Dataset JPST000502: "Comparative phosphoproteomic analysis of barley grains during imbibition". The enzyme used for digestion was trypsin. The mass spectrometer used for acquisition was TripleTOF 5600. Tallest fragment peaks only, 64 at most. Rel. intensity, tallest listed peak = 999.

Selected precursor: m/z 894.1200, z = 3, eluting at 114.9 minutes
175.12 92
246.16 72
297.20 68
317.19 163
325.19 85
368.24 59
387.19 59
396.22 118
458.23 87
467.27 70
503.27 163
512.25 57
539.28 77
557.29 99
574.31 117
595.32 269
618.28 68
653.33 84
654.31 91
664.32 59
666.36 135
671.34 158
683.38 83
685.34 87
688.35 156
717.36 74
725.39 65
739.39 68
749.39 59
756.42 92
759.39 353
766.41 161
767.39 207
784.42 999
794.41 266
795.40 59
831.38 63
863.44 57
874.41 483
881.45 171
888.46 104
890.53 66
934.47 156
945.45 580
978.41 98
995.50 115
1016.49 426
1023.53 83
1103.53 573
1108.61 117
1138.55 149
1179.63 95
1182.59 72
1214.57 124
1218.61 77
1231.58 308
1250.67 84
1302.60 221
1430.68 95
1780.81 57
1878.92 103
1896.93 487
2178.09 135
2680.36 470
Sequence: ATGLDVNIPGGLAAQAQSAADANAWAAR [confident, 99%]
Chemical formula: C114H182N36O39
Theoretical neutral mass: 2679.3365 Da
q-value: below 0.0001
Observed mass: 2679.338 Da
Assignments:
175.12 92 y1
246.16 72 y2
297.20 68 ?
317.19 163 y3
325.19 85 b4-H2O
368.24 59 ?
387.19 59 ?
396.22 118 internal PGGLA
458.23 87 b5
467.27 70 ?
503.27 163 y4
512.25 57 ?
539.28 77 b6-H2O
557.29 99 b6
574.31 117 y5
595.32 269 ?
618.28 68 ?
653.33 84 b7-H2O
654.31 91 b7-NH3
664.32 59 ?
666.36 135 ?
671.34 158 b7
683.38 83 ?
685.34 87 ?
688.35 156 y6
717.36 74 ?
725.39 65 ?
739.39 68 ?
749.39 59 ?
756.42 92 ?
759.39 353 y7
766.41 161 b8-H2O
767.39 207 b8-NH3
784.42 999 b8
794.41 266 ?
795.40 59 ?
831.38 63 ?
863.44 57 ?
874.41 483 y8
881.45 171 ?
888.46 104 prec-NH3+++
890.53 66 ?
934.47 156 ?
945.45 580 y9
978.41 98 ?
995.50 115 b11
1016.49 426 y10
1023.53 83 ?
1103.53 573 y11
1108.61 117 b12
1138.55 149 ?
1179.63 95 b13
1182.59 72 ?
1214.57 124 y12-NH3
1218.61 77 ?
1231.58 308 y12
1250.67 84 b14
1302.60 221 y13
1430.68 95 y14
1780.81 57 ?
1878.92 103 y20-H2O
1896.93 487 y20
2178.09 135 b24
2680.36 470 ?